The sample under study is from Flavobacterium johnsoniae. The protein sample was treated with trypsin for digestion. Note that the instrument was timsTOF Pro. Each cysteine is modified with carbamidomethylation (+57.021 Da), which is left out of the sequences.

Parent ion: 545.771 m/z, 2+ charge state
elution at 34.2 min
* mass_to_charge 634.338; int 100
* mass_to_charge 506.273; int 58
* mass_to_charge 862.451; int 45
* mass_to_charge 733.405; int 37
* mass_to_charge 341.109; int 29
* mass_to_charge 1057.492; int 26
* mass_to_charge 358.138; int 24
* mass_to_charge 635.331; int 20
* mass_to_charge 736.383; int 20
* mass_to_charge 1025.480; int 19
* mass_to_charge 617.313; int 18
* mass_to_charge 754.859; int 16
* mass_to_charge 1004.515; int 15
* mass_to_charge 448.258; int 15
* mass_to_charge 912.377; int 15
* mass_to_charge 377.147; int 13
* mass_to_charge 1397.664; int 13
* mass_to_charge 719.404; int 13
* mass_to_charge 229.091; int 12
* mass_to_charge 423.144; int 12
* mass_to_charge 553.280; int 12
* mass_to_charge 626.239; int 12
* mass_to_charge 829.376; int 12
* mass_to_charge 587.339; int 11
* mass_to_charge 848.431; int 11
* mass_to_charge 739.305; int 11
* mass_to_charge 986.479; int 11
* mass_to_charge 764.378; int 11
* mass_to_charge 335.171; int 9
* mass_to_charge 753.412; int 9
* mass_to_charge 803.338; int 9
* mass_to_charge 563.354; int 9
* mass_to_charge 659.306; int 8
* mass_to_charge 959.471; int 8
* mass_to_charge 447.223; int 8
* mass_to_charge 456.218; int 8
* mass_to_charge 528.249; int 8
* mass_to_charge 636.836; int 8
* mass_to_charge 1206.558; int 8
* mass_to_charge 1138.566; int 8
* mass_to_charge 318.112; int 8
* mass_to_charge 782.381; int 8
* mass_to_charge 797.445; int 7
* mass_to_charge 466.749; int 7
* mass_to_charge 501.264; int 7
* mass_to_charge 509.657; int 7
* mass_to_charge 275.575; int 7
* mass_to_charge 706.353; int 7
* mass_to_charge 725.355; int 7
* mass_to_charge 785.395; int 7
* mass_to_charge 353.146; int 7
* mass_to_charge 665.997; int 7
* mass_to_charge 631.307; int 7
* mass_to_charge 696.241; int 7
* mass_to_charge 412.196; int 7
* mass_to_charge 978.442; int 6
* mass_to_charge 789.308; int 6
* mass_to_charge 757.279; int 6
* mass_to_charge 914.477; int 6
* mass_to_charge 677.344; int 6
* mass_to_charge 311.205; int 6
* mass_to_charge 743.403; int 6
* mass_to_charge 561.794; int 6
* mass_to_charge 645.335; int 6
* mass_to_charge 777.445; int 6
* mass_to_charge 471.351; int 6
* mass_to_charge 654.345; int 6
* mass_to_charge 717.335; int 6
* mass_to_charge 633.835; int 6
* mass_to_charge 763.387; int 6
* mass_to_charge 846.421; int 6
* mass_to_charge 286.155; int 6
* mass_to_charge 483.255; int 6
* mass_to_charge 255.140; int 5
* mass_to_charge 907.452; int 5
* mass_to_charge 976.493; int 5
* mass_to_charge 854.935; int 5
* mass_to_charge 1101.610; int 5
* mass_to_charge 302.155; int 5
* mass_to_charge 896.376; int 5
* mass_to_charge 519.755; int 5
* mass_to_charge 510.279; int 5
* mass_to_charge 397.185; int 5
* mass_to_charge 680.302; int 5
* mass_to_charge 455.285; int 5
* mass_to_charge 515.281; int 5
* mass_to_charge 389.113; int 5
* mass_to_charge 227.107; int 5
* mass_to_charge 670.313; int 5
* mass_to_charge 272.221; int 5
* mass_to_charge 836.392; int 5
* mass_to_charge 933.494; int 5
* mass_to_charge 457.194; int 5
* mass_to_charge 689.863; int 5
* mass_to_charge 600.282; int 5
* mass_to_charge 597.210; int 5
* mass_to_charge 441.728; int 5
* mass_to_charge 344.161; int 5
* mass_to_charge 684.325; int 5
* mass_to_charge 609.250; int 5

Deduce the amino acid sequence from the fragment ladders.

Precursor m/z 545.771 at 2+ works out to 1089.527 Da neutral mass.

y ions: C-terminus first, starting mass water plus a proton (19.018):
y 335.171: +316.153 = a gap, not read here
y 448.258: +113.087 = L/I
y 634.338: +186.080 = W
y 733.405: +99.067 = V
y 862.451: +129.046 = E
y 976.493: +114.042 = N
Remaining mass between the last y ion and MH+: 114.04 = N

From the N-terminus, the b series, with one proton (1.007) as its origin:
b2 229.091: +228.084 = a gap, perhaps M + P, or N + N
b3 358.138: +129.047 = E

Together the steps give NNEVWL(316.153 Da), with each open stretch written as its mass. Mass does not tell L from I, so L stands for either.

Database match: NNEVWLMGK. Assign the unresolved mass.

Gap 316.153 -> MGK (316.157)
Peptide mass: 1089.528 Da (calculated).

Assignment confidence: secure
Fragment assignments: 229.091 (b2); 302.155 (internal LMG); 335.171 (y3); 341.109 (b3-NH3); 358.138 (b3); 448.258 (y4); 617.313 (y5-NH3); 634.338 (y5); 733.405 (y6); 862.451 (y7); 959.471 (y8-NH3); 976.493 (y8)